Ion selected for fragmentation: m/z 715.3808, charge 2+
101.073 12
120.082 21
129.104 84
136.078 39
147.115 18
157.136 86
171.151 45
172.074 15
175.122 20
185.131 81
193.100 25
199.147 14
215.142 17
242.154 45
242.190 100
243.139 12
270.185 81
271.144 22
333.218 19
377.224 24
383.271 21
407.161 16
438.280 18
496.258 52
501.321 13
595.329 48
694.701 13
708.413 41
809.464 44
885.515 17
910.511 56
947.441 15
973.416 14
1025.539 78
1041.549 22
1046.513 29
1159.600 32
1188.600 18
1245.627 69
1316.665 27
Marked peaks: 175.122 -> y1+ +R; 496.258 -> y4+ +SAY; 595.329 -> y5+ +V; 708.413 -> y6+ +L; 809.464 -> y7+ +T; 910.511 -> y8+ +T; 1025.539 -> y9+ +D; 1188.600 -> y10+ +Y; 1245.627 -> y11+ +G; 1316.665 -> y12+ +A; 185.131 -> b2+ +IA; 242.154 -> b3+ +G; 157.136 -> a2+; 215.142 -> internal TL; 407.161 -> internal AGYD; 136.078 -> imm. Y
Peptide matches:
1) IAGYDTTLVSAYR (0.99)
Mods: none; Calculated mass: 1428.7249 Da; Precursor mass error: +15.5 ppm; Explained intensity: 52%; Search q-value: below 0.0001; Observed mass: 1428.747 Da; Order not fixed by the main ion series: S10-Y12

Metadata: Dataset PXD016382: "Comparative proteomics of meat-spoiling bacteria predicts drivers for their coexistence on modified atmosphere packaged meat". The sample: material: bacterial cells; medium: meat simulation medium; time: exponential growth phase. Digestion enzyme: trypsin. The instrument in this experiment was Q Exactive HF-X; ions were fragmented by HCD.